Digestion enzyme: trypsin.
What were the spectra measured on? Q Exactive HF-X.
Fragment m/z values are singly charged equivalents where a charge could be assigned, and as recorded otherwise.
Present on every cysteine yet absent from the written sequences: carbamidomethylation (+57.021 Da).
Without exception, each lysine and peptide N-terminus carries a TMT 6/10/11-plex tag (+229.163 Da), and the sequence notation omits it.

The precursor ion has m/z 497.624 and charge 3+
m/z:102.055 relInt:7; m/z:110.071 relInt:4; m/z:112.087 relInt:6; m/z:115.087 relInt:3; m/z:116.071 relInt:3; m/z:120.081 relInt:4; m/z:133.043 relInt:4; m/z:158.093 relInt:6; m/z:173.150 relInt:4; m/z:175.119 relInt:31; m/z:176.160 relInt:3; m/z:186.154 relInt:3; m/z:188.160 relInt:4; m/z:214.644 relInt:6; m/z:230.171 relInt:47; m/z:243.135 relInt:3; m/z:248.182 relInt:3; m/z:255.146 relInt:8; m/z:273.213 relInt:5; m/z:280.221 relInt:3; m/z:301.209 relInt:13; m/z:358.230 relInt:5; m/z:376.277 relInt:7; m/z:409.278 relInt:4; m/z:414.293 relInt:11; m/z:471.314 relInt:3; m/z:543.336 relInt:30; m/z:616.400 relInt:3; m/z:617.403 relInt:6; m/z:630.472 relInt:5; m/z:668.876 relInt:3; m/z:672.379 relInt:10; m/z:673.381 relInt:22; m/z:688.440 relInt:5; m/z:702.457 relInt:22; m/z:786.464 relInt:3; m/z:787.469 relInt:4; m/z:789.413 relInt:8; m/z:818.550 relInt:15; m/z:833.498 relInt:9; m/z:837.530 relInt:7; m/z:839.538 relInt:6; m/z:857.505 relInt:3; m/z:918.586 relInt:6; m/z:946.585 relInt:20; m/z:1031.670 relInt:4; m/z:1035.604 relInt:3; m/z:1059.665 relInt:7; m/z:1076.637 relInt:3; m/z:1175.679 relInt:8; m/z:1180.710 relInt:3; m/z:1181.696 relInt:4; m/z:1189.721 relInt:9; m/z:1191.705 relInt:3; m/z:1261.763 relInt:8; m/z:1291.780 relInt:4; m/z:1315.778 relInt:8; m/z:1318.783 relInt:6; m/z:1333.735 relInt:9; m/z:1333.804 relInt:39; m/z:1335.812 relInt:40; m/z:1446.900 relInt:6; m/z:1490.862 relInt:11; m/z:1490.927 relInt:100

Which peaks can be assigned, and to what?
y1 +R	175.119
y6	789.413
b2 +KD	702.457
b3 +M	833.498
b4 +L	946.585
b5 +L	1059.665
y1-NH3	158.093
y2-NH3	255.146
a4	918.586
a5	1031.670
precursor	1490.862
imm. R-NH3	112.087
imm. C(cam)	133.043
cleaved tag	230.171

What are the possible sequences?
KDMLLCPR
Est. probability: 0.98
Runners-up: n/a

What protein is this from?
Zinc finger CCCH domain-containing protein 7B (ZC3H7B, Q9UGR2), residues 935 to 942.